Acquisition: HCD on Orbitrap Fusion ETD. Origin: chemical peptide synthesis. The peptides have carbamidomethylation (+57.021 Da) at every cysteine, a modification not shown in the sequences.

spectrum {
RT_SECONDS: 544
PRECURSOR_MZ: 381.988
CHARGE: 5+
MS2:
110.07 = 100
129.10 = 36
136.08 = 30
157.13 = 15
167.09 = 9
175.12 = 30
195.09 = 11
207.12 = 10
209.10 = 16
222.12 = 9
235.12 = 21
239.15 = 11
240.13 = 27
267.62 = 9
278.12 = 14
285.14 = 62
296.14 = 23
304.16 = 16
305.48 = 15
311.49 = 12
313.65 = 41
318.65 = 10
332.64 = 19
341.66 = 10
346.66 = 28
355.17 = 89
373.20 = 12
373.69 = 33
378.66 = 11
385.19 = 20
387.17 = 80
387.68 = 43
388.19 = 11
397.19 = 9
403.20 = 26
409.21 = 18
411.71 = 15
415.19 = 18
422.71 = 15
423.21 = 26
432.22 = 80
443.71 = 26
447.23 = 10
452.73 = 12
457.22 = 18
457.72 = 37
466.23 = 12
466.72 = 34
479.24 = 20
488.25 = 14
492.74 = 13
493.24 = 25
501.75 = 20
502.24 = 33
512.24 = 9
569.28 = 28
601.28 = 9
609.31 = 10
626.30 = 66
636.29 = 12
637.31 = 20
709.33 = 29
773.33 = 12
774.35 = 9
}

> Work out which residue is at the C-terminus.
Arginine (R).

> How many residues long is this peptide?
Residue count: 16.

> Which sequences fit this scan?
QKYPHHASAIM(ox)GHQER, 99%

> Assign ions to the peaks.
175.12 y1, 304.16 y2, 432.22 y3, 569.28 y4, 285.14 y4(2+), 626.30 y5, 313.65 y5(2+), 773.33 y6, 387.17 y6(2+), 443.71 y7(2+), 296.14 y7(3+), 479.24 y8(2+), 415.19 y3-17, 709.33 y6-64, 355.17 y6-64(2+), 378.66 y6-17(2+), 411.71 y7-64(2+), 447.23 y8-64(2+), 239.15 b2-18, 240.13 b2-17, 403.20 b3-17, 637.31 b5-17, 422.71 b7-18(2+), 423.21 b7-17(2+), 466.23 b8-18(2+), 466.72 b8-17(2+), 501.75 b9-18(2+), 502.24 b9-17(2+), 167.09 internal-GH-28, 195.09 internal-GH, 207.12 internal-PH-28, 209.10 internal-HA, 235.12 internal-PH, 601.28 internal-PHHASA, 110.07 immonium H, 136.08 immonium Y